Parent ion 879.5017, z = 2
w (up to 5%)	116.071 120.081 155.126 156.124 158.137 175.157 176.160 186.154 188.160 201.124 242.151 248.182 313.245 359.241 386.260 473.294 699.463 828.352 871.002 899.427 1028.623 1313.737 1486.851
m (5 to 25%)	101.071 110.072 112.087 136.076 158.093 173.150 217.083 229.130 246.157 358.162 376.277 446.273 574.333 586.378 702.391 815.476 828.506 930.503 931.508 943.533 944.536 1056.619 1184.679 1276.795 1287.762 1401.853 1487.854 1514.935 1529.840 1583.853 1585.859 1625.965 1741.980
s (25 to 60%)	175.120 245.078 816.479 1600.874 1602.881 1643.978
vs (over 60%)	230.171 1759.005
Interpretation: DELLK[TMT6plex]DLQQSIAR
Posterior probability: 99%
Chemical formula: C73[13C]4H133N20[15N]O25; Calculated mass: 1756.9886 Da; Precursor mass error: +0.1 ppm; Explained intensity: 42%; Organism: Homo sapiens; Neutral mass: 1756.989 Da; Residues whose order the peaks leave open: D1-E2
Interpreted peaks: 101.071 imm. Q, 112.087 imm. R-NH3, 158.093 y1-NH3, 175.120 y1, 217.083 a2, 229.130 y2-NH3, 230.171 tag ion, 245.078 b2, 246.157 y2, 358.162 b3, 359.241 y3, 446.273 y4, 574.333 y5, 586.378 LK[TMT6plex]D internal, 699.463 LLK[TMT6plex]D internal, 702.391 y6, 815.476 y7, 828.506 b5, 930.503 y8, 943.533 b6, 1028.623 a7, 1056.619 b7, 1184.679 b8, 1287.762 y9

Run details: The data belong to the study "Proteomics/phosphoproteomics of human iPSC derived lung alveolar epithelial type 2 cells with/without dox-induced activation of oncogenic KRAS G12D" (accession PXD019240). The origin of the sample is Homo sapiens. Sample details: strain: iPSC line with NKX2-1 GFP and SFTPC tdTomato reporters; material: iPSC-derived alveolar epithelial type 2 cells; genotype: doxycycline-inducible KRAS G12D in AAVS1; extract: whole proteome; tmt mix: doxycycline vs vehicle. The digestion used trypsin. Mass spectrometer used: Q Exactive HF-X. Note that fragments of known charge are reported as if singly charged.